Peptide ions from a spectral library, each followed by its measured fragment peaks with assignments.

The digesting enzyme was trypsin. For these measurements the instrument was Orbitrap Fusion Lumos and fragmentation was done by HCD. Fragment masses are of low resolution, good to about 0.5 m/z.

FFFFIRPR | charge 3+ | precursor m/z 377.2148
110.1 2
120.1 62 immonium F
121.0 5
136.1 2
147.1 3
173.1 1
175.1 2 y(1)
183.2 1
191.1 2
196.2 1
201.1 2
213.2 1
214.3 2
230.1 2
231.1 1
233.1 2
234.1 2
235.2 3
236.1 1
240.2 2
246.2 2
247.2 1
248.1 1
249.1 2
250.1 1
261.1 3
262.1 5
263.1 2
264.1 3
267.2 20 a(2)
268.2 2
271.2 1
272.2 4 y(2)
278.1 2
280.0 2
288.1 2
290.2 2
292.0 1
295.1 6
306.0 2
318.1 1
320.2 2
331.1 2
332.2 3
342.1 1
344.7 7 y(5)^2
349.1 5
359.1 9
360.1 4
409.5 2
411.1 2
418.3 98 y(6)^2
491.7 100 y(7)^2
493.0 2
524.2 5
525.2 1
541.2 3 y(4)
543.1 1
671.1 4
672.2 2
678.9 1
688.2 3 y(5)
818.1 2
826.1 1
Conf.: 99%

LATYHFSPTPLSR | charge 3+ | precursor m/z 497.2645
136.1 6 immonium Y
157.2 21
171.1 6
185.1 22 b(2)
236.8 22 y(4)^2
249.0 13
262.2 5 y(2)
277.1 19
284.1 12
296.1 19
314.1 16
335.7 10 y(6)^2
382.1 5
384.2 7
399.2 7
401.9 17
403.2 5
409.1 21
427.0 6
450.1 5
469.0 8
472.4 86 y(4)
474.6 7
478.9 5
479.6 7
485.1 6
486.3 9
487.1 7
488.1 27
491.3 41 precursor-H2O^3
492.3 6
500.5 5
516.9 7
521.2 26 y(9)^2
549.0 6
567.2 100
572.8 11
580.4 8
593.4 6
602.9 7 y(10)^2
604.2 13
636.0 13
637.1 7
644.4 15 y(11)-H2O^2
645.6 12
653.2 59 y(11)^2
666.6 8
670.2 19 y(6)
679.4 9
680.2 18
688.8 56 y(12)^2
717.2 29
733.1 6 b(6)
747.7 11
757.1 15 y(7)
758.2 7 y(7) M+1
765.5 7
781.2 11
820.1 16 b(7)
821.2 6 b(7) M+1
846.1 7
880.3 11
904.1 12
905.0 6
Conf.: 99%

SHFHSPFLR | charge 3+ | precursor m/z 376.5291
110.0 19 immonium H
120.1 11 immonium F
129.9 5
147.0 8
157.1 7 y(1)-H2O
173.1 23
174.1 8
175.1 15 y(1)
197.3 10
201.1 7
207.2 6
208.1 5
215.1 11
217.1 12
225.0 26 b(2)
231.2 10
232.1 8
241.1 27
245.1 5
255.1 37 b(4)^2
257.2 8
266.7 57 y(4)^2
267.9 6
271.0 5
284.9 29
288.1 18 y(2)
289.8 7
298.6 19 b(5)^2
310.3 6 y(5)^2
320.2 6
341.5 55
344.8 7
347.3 6 b(6)^2
352.7 8
354.1 7 b(3)-H2O
357.1 32
358.0 5
364.5 5
367.7 9
369.1 12
370.5 68 precursor-H2O^3
372.2 23 b(3)
413.9 5
425.2 8
435.3 28 y(3)
443.2 11 y(7)-H2O^2
469.2 5
476.2 5
481.1 5
487.4 6
488.5 5
502.2 6
509.1 22 b(4)
532.3 100 y(4)
538.0 13
566.3 7
595.6 9
596.3 12 b(5)
597.2 5 b(5) M+1
598.3 7
619.3 24 y(5)
639.1 11
713.3 28
738.1 5
Conf.: 99%